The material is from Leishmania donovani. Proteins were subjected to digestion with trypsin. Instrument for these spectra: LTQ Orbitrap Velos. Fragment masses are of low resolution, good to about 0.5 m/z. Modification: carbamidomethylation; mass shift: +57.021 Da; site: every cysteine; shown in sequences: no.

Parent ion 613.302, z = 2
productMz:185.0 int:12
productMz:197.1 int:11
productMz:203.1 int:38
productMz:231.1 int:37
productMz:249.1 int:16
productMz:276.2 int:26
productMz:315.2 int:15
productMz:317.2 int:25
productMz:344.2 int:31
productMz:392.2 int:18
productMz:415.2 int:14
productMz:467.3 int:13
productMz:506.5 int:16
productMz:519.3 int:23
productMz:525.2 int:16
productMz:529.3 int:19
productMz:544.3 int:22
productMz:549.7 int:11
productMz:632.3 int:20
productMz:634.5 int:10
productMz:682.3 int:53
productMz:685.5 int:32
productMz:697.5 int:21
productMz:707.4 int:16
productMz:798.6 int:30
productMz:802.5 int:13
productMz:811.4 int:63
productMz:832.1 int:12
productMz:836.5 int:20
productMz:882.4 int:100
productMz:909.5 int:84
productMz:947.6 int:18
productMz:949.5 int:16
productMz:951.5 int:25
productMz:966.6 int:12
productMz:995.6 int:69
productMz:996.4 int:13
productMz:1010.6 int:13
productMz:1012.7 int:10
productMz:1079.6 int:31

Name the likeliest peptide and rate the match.
VMLAEYNETR
Confidence: 99%
Not ruled out: none in contention

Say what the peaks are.
ion	m/z
y7	882.4
y8	995.6
y6	811.4
y5	682.3
a2	203.1
b2	231.1
b3	344.2
y2	276.2
y4	519.3
b5	544.3
b6	707.4
b4	415.2
y8 M+1	996.4

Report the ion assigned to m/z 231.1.
The signal at m/z 231.1 is annotated b2: the first 2 residues (VM), charge 1+.

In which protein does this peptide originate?
V-type proton ATPase subunit C (LDBPK_180560, E9BDN7), residues 176 to 185; it is shared, with other genes numbering 1.